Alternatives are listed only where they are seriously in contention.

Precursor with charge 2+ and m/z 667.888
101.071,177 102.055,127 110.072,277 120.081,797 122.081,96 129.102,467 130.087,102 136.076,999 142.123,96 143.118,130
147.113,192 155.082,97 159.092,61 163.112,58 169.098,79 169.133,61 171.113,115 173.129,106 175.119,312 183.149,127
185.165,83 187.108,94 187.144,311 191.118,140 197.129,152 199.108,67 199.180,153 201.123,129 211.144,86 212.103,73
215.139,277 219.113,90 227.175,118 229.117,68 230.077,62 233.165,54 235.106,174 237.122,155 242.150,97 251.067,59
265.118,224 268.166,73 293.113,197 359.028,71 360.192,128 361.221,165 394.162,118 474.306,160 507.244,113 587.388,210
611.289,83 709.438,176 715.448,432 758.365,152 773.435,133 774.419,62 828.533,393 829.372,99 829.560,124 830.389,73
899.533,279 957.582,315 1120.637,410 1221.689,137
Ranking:
#1 ITYEIQLLSVR 99%
Chemical formula: C61H103N15O18
Backbone bonds with an ion: 9 of 10
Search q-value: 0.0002
Neutral mass: 1333.761 Da
Order taken from the database: S9-V10
Matched peaks:
175.119	y1
361.221	y3
474.306	y4
587.388	y5
715.448	y6
828.533	y7
957.582	y8
1120.637	y9
1221.689	y10
215.139	b2
507.244	b4
197.129	b2-H2O
360.192	b3-H2O
187.144	a2
169.098	int SV-H2O
173.129	int LS-CO
187.108	int SV
199.180	int LL-CO
201.123	int LS
227.175	int LL
237.122	int TY-CO
242.150	int IQ
265.118	int TY
293.113	int YE
394.162	int TYE
101.071	Q immonium
102.055	E immonium
136.076	Y immonium

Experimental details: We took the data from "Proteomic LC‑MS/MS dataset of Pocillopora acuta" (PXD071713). Origin (species): Pocillopora acuta. The sample: material: whole larvae (pool of 10); time: stage 4 settler. The protein sample was treated with trypsin for digestion. Instrument: Q Exactive HF, HCD.